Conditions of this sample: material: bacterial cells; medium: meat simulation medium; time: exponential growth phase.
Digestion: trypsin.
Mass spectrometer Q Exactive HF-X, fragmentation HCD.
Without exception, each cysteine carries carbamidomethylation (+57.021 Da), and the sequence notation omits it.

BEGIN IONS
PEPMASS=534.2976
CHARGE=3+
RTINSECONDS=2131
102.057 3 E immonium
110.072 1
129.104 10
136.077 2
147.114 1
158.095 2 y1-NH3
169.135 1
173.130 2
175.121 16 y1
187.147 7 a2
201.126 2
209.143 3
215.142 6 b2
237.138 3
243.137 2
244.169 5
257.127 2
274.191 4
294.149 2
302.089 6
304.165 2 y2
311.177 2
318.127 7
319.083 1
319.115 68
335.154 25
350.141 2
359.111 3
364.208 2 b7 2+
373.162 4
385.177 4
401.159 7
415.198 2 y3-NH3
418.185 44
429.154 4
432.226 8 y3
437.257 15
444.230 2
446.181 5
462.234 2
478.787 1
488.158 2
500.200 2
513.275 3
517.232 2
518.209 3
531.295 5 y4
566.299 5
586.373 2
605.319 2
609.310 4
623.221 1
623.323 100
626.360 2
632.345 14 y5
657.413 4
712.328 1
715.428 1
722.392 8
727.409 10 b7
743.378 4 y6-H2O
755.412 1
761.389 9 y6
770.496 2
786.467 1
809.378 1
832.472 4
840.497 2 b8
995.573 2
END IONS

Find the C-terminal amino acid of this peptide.
It is arginine (R).

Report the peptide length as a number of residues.
Its length is 14 residues.

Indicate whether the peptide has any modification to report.
Nope.

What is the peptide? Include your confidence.
TLKPATDIETVQER
Probability correct: 99%
Also possible: none found

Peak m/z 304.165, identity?
The signal at m/z 304.165 is annotated y2: the last 2 residues (ER), charge 1+.

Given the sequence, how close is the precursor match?
Error in ppm: +15.1 (calculated m/z 534.2895).

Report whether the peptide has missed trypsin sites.
Count: 0.